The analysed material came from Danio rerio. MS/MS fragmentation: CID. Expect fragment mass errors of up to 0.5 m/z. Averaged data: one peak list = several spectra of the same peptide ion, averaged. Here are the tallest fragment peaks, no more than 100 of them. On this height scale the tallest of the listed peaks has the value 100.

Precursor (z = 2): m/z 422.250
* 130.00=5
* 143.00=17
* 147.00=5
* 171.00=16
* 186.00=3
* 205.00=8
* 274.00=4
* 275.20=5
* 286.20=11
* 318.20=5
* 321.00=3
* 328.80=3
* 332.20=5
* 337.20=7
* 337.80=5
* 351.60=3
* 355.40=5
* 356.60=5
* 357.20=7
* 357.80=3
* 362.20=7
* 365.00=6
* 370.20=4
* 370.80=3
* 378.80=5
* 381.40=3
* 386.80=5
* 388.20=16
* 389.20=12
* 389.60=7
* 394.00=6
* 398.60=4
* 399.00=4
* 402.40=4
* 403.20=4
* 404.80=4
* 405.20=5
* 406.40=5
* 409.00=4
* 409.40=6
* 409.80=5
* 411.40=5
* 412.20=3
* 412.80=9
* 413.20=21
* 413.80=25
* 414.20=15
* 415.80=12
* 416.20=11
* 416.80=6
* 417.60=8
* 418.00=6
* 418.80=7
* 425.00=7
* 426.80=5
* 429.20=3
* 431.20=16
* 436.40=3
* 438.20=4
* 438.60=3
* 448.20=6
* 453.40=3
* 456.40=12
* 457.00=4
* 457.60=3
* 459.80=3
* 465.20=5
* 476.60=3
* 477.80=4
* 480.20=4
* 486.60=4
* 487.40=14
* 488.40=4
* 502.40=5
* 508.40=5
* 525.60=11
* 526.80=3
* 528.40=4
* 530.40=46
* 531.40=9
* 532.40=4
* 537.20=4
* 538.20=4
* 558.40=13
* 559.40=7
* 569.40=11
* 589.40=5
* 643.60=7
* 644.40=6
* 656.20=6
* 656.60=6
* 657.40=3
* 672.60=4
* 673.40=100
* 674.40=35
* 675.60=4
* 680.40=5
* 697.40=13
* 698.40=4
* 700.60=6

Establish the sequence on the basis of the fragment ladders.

The neutral mass is 842.485 Da for the 2+ precursor at m/z 422.250.

y ions: C-terminus first, starting mass water plus a proton (19.018):
y2 275.20: +256.18 = a mass that would fit K/Q + K/Q
y3 388.20: +113.00 = L/I
y4 487.40: +99.20 = V
y5 558.40: +71.00 = A
y6 673.40: +115.00 = D
Gap from the last y ion to MH+: 170.09 = a gap consistent with A + V, or G + L/I

b series, N-terminal residue first, counted from a proton (1.007):
b2 171.00: +169.99 = a gap consistent with A + V, or G + L/I
b3 286.20: +115.20 = D
b4 357.20: +71.00 = A
b5 456.40: +99.20 = V
b6 569.40: +113.00 = L/I
b7 697.40: +128.00 = K/Q
From the final b ion to the whole peptide (MH+ minus water): 128.08 = K/Q

Combined: (169.99 Da)DAVL(K/Q)(K/Q). These steps give only the mass of each gap. Leu and Ile weigh the same, so both are written L.

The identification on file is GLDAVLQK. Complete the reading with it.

The gap of 169.99 is GL, calculated 170.106.
The whole peptide comes to 842.486 Da, against 842.485 measured.

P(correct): 99%
What each peak is: a2 at 143.00, b2 at 171.00, y2 at 275.20, b3 at 286.20, b4 at 357.20, y3 at 388.20, precursor-H2O²⁺ at 413.20, b5 at 456.40, y4 at 487.40, y4 iso1 at 488.40, y5 at 558.40, b6 at 569.40, y6 at 673.40, y6 iso1 at 674.40, b7-NH3 at 680.40, b7 at 697.40, b7 iso1 at 698.40